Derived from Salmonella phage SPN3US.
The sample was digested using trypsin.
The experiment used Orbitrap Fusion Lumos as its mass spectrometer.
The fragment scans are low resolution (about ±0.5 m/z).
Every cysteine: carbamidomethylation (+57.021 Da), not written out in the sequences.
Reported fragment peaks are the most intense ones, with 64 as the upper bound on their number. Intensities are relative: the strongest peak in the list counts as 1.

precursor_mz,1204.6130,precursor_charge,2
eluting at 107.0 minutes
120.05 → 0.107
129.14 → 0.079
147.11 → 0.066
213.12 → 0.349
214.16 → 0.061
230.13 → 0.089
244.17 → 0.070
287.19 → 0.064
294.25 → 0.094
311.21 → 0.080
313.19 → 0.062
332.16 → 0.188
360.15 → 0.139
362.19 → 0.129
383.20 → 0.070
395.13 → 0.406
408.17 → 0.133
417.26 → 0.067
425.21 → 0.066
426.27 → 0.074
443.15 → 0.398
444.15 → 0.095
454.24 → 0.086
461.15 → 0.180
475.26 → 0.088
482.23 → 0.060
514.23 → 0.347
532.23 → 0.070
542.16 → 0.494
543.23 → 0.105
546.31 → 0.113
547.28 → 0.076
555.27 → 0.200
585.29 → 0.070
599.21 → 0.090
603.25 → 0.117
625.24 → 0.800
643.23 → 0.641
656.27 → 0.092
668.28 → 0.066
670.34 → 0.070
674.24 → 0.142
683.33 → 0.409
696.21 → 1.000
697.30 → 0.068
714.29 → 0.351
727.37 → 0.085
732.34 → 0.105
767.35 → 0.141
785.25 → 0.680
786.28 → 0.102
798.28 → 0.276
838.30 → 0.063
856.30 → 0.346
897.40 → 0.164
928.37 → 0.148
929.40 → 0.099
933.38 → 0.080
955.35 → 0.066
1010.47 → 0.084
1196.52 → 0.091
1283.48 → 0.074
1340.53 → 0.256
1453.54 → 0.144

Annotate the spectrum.
- immonium F, 120.05
- y1-H2O, 129.14
- y1, 147.11
- y2, 294.25
- b4, 395.13
- y3, 408.17
- a5, 514.23
- b5, 542.16
- b5 13C, 543.23
- y4, 555.27
- b6-H2O, 625.24
- b6, 643.23
- y5, 683.33
- b7-H2O, 696.21
- b7, 714.29
- y13^2, 727.37
- b8-H2O, 767.35
- b8, 785.25
- b8 13C, 786.28
- y6, 798.28
- b9-H2O, 838.30
- b9, 856.30
- y7, 897.40
- b10, 955.35
- y8, 1010.47
- y10, 1196.52
- y11, 1283.48
- y12, 1340.53

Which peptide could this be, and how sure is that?
(-17.03)-QAPDFTAAAVLGSGEIVDKFNFK (confidence 99%)

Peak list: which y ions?
y1, y2, y3, y4, y5, y6, y7, y8, y10, y11, y12 and y13.